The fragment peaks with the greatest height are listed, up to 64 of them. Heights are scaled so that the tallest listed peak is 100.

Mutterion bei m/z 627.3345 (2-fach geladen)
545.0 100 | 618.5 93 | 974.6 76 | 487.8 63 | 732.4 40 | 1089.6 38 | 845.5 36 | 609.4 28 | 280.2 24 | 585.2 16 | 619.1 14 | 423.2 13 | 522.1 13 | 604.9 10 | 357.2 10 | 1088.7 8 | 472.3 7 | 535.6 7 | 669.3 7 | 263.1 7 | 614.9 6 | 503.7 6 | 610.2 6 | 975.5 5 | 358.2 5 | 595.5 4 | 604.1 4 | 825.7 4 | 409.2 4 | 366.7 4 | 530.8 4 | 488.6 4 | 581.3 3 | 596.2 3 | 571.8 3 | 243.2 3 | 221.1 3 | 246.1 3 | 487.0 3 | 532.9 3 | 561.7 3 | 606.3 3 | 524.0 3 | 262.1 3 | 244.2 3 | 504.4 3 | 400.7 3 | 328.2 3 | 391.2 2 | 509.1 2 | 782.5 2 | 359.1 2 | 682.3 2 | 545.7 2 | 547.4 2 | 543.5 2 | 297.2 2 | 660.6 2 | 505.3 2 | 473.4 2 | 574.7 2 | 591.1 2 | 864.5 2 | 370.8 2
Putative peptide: (+229.16)-ELLM(+15.99)LENF, probability 99%
Mods: a TMT 6/10/11-plex tag on the N-terminus and oxidation on M4; Error: -2.5 ppm; Matched intensity: 48%; Bond coverage: 6 of 7; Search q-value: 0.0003; Observed mass: 1252.654 Da; Termini: one end was not made by the enzyme; Stretches of unproven order: E1-L2
Assigned peaks: prec-H2O++ (618.5), b6 (974.6), b4 (732.4), b5 (845.5), y2 (280.2), b3 (585.2), prec-NH3++ (619.1), y4 (522.1), b7 (1088.7), b2 (472.3), y5 (669.3), y2-NH3 (263.1), b6 M+1 (975.5), y3 (409.2), y2-H2O (262.1), y3-H2O (391.2), y6 (782.5), b2 M+1 (473.4)

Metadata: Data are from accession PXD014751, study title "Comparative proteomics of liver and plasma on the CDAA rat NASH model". Species: Rattus norvegicus. The proteins had been digested by trypsin. Instrument used: Orbitrap Fusion Lumos. Fragmentation used: CID. Fragment m/z values are accurate only to about 0.5.